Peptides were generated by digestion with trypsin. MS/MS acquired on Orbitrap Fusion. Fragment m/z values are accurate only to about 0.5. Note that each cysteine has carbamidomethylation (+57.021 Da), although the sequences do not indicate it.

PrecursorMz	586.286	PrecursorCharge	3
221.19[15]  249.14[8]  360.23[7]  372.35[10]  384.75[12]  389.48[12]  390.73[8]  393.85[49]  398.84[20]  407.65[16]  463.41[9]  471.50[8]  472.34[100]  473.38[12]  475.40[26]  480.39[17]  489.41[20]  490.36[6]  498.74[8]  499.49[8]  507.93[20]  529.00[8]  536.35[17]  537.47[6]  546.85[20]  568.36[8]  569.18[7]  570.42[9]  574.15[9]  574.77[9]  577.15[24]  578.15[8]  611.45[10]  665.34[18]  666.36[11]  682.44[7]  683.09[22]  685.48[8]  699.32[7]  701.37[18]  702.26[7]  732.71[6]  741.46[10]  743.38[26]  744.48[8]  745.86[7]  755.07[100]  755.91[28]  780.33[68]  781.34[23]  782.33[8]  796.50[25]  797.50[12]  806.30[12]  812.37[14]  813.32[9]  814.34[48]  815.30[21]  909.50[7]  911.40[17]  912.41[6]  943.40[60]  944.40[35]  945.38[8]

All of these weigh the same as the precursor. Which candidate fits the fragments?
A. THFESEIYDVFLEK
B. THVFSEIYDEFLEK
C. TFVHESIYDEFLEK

Answer: C (TFVHESIYDEFLEK).

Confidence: confident, 99%
Annotation: y12++ (755.07); y7++ (472.34); y6 (780.33); y7 (943.40); b7 (814.34); y7 iso1 (944.40); y6 iso1 (781.34); b7 iso1 (815.30); b7-H2O++ (398.84); b8++ (489.41); b9++ (546.85); y5 (665.34); b6 (701.37); b8-H2O++ (480.39); y4 (536.35); b7++ (407.65); a2 (221.19); b13++ (806.30); b12++ (741.46); b10++ (611.45); y8++ (529.00); y6++ (390.73); b2 (249.14); y12-H2O++ (745.86); b6 iso1 (702.26); y4 iso1 (537.47)